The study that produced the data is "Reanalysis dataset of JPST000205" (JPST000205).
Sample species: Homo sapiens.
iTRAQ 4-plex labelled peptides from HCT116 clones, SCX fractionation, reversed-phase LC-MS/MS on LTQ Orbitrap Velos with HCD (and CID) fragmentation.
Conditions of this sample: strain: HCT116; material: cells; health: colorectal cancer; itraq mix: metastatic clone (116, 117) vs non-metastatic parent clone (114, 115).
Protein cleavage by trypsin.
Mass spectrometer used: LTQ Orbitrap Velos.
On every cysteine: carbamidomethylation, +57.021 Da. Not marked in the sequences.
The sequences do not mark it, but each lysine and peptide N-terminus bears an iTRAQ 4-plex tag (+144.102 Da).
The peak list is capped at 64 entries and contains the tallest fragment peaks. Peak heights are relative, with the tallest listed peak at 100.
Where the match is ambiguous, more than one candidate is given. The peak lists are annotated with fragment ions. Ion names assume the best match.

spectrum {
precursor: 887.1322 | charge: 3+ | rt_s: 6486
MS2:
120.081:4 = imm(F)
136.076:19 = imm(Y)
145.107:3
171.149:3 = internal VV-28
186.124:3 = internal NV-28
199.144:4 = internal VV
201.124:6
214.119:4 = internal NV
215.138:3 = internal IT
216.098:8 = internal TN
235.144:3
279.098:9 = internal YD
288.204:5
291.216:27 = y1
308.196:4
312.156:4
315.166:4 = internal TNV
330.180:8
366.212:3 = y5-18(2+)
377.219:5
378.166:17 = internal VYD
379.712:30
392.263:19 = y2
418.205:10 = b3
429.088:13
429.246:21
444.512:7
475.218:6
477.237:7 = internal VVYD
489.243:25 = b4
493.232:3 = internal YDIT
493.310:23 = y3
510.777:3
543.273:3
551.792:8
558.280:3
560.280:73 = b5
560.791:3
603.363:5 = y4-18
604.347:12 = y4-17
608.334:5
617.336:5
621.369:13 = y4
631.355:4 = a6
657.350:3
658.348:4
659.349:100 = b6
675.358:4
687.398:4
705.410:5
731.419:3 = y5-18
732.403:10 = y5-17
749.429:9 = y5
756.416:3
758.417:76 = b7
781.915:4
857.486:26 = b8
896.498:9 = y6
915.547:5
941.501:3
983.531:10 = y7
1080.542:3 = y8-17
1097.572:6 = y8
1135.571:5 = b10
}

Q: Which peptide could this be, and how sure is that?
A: DSAAAVVVYDITNVNSFQQTTK - 99%

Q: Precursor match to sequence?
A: The deviation from the calculated m/z of 887.1321 is +0.1 ppm.

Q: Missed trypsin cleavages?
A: Missed sites: 0.